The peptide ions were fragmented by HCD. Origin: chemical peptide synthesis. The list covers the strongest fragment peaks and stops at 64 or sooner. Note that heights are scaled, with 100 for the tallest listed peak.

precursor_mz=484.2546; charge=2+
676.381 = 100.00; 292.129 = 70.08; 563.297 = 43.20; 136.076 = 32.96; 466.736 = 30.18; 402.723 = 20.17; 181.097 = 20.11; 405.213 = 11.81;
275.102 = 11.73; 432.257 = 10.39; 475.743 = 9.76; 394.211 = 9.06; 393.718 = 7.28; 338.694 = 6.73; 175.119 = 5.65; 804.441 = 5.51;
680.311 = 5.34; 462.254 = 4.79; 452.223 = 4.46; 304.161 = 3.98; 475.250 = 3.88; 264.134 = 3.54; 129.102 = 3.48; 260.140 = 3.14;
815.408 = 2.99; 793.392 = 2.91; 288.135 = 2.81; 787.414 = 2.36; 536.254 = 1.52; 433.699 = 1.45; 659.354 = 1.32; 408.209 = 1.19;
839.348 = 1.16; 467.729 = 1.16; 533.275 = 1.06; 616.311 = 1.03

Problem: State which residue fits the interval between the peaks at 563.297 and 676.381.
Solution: The residue mass of leucine or isoleucine (L/I) is 113.084, which matches the gap of 113.084.

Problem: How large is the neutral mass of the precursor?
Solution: Result 966.495 Da; calc: (m/z − 1.00728) × 2.

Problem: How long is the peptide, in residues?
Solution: Its length is 7 residues.

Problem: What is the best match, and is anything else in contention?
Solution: YQIMKER (firm)

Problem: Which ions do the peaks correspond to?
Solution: 175.119 [y1]; 304.161 [y2]; 432.257 [y3]; 563.297 [y4]; 676.381 [y5]; 338.694 [y5²⁺]; 804.441 [y6]; 402.723 [y6²⁺]; 292.129 [b2]; 405.213 [b3]; 536.254 [b4]; 793.392 [b6]; 659.354 [y5-NH3]; 787.414 [y6-NH3]; 393.718 [y6-H2O²⁺]; 394.211 [y6-NH3²⁺]; 275.102 [b2-NH3]; 264.134 [a2]; 475.250 [prec-H2O²⁺]; 475.743 [prec-NH3²⁺]; 136.076 [imm(Y)]

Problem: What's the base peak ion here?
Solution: At m/z 676.381 the ion is y5, which denotes the last 5 residues (IMKER), charge 1+.

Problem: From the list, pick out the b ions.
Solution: b2, b3, b4 and b6.